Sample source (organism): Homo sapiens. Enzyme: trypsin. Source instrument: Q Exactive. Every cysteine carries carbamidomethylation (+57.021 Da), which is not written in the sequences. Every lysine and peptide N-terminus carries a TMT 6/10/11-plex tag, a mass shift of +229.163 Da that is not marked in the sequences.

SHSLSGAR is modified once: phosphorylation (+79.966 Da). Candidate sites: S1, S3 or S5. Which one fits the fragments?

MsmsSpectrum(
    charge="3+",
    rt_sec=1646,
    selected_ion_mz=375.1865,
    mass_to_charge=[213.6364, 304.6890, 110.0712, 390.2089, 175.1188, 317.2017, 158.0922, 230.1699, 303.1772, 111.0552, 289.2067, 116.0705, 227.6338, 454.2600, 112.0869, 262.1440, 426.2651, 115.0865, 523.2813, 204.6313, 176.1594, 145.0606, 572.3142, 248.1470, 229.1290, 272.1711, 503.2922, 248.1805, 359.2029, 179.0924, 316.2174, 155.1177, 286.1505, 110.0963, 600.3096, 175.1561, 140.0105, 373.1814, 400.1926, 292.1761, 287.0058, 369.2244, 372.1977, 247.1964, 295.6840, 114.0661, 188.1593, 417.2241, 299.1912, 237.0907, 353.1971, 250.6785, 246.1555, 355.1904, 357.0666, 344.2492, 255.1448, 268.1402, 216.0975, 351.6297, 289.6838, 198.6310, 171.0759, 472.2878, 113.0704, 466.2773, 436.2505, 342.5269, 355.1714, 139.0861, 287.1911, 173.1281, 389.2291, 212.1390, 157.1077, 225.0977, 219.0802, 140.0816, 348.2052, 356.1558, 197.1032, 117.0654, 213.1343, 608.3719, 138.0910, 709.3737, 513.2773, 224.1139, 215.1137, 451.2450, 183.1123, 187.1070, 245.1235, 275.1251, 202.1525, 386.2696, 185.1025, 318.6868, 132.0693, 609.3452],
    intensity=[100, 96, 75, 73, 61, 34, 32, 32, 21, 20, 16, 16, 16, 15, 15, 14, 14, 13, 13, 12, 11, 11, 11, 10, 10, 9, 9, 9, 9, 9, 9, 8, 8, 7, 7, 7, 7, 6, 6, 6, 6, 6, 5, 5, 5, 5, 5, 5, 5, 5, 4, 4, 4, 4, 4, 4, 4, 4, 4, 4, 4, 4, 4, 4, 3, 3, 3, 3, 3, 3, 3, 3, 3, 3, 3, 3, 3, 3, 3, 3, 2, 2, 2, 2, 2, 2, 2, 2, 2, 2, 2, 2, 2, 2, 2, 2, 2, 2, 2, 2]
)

Localized to S3: SHS(ph)LSGAR. With the modification on S3 there is a fit to b2++ at 227.6338, b1+ at 317.2017 and b2+ at 454.2600; with it on S1 there is not. Ion evidence (y4+ at 390.2089 and y5+ at 503.2922) fits S3, not S5.

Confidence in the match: 99%
Marked peaks:
  110.0712 imm. H
  390.2089 y4+
  175.1188 y1+
  317.2017 b1+
  158.0922 y1-NH3+
  230.1699 intact tag
  303.1772 y3+
  289.2067 a1+
  227.6338 b2++
  454.2600 b2+
  112.0869 imm. R-NH3
  262.1440 b3-H3PO4++
  426.2651 a2+
  523.2813 b3-H3PO4+
  145.0606 internal-SG
  572.3142 y6-H3PO4+
  229.1290 y2-NH3+
  503.2922 y5+
  286.1505 y3-NH3+
  373.1814 y4-NH3+
  372.1977 y4-H2O+
  246.1555 y2+
  355.1904 y7-H3PO4++
  216.0975 internal-SGA
  436.2505 b2-H2O+
  342.5269 prec-H3PO4+++
  157.1077 y1-H2O+
  117.0654 internal-SG-CO
  709.3737 y7-H3PO4+
  318.6868 b4-H3PO4++